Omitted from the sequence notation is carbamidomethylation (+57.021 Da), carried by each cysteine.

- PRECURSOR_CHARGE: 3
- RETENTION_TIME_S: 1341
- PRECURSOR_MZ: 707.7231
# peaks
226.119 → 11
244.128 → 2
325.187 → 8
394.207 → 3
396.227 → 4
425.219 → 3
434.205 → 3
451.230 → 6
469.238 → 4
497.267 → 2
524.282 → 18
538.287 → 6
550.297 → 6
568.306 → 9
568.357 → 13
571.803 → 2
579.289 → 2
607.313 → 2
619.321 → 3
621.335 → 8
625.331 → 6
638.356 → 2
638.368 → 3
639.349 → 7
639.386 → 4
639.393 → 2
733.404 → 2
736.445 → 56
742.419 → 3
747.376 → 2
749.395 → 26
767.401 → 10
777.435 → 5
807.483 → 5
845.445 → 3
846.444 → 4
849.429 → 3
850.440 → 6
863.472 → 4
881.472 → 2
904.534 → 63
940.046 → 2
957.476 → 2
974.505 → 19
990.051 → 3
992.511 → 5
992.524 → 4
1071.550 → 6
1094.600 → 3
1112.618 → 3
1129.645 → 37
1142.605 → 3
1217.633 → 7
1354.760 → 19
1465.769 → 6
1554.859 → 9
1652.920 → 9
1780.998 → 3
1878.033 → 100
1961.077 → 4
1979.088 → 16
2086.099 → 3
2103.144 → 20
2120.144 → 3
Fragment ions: y5 at 568.357; y6 at 639.393; y7 at 736.445; y8 at 807.483; y9 at 904.534; y11 at 1129.645; y13 at 1354.760; y15++ at 777.435; y16 at 1652.920; y17 at 1780.998; y19 at 1979.088; y19++ at 990.051; b3 at 244.128; b5 at 469.238; b6 at 568.306; b7 at 639.349; b8 at 767.401; b10 at 992.511; b12 at 1217.633; b19 at 1878.033; y11-NH3 at 1112.618; y14-NH3++ at 733.404; y19-H2O at 1961.077; b3-H2O at 226.119; b5-H2O at 451.230; b6-H2O at 550.297; b7-H2O at 621.335; b8-H2O at 749.395; b9-H2O at 846.444; b10-H2O at 974.505; b11-H2O at 1071.550; b15-NH3 at 1465.769; PQV internal at 325.187; PQPA internal at 394.207; PQVA internal at 396.227; PQVAQ internal at 524.282; PQPQPA internal at 619.321
First choice: AATPQVAQPQPQPAPAPARPK, almost certain
Molecular formula: C94H153N29O27 | Theoretical neutral mass: 2120.1491 Da | Explained intensity: 82% | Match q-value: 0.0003 | Species: Caulobacter vibrioides | Measured neutral mass: 2120.147 Da

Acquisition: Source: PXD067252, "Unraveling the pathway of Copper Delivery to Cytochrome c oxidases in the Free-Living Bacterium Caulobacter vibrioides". Organism(s): Caulobacter vibrioides NA1000. Sample conditions: strain: NA1000; material: whole cells. The protease here was trypsin. Analysis was carried out on timsTOF Pro.